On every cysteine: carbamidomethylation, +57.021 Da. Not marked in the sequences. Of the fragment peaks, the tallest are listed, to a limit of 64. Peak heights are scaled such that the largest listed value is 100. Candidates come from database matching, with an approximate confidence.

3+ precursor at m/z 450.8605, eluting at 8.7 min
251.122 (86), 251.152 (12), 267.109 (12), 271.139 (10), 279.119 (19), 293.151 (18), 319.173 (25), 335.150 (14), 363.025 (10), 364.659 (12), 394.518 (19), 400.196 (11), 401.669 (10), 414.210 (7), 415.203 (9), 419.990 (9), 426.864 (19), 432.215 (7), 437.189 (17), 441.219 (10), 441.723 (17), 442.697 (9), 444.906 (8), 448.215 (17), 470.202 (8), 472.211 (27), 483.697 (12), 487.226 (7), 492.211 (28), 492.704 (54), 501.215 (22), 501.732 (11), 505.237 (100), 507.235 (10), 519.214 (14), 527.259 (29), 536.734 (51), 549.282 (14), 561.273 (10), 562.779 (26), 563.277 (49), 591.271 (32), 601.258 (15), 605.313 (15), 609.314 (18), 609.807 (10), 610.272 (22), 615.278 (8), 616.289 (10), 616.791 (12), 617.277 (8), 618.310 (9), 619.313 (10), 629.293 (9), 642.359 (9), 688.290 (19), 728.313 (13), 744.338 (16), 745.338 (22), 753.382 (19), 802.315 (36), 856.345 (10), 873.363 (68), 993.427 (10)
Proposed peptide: MFAQANSEHCR
Chance of being right: 99%
Modified residues: only the fixed ones; Molecular formula: C54H83N19O18S2; Precursor mass error: -0.6 ppm; Share of listed intensity explained: 39%; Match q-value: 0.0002; Observed mass: 1349.560 Da; Residues the ladder does not order: C10-R11
Labelled peaks: y2 (335.150), y3 (472.211), y4 (601.258), y5 (688.290), y6 (802.315), y6++ (401.669), y7 (873.363), y7++ (437.189), y8++ (501.215), y9++ (536.734), y10++ (610.272), b2 (279.119), y7-NH3 (856.345), y8-H2O++ (492.211), y8-NH3++ (492.704), a2 (251.122)

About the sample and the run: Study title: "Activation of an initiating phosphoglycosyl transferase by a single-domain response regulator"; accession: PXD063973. The analysed material came from Myxococcus xanthus DK 1622. Sample details: strain: DK1622 background; material: cells. Proteins were subjected to digestion with trypsin. Fragmentation: HCD; instrument: Orbitrap Exploris 480.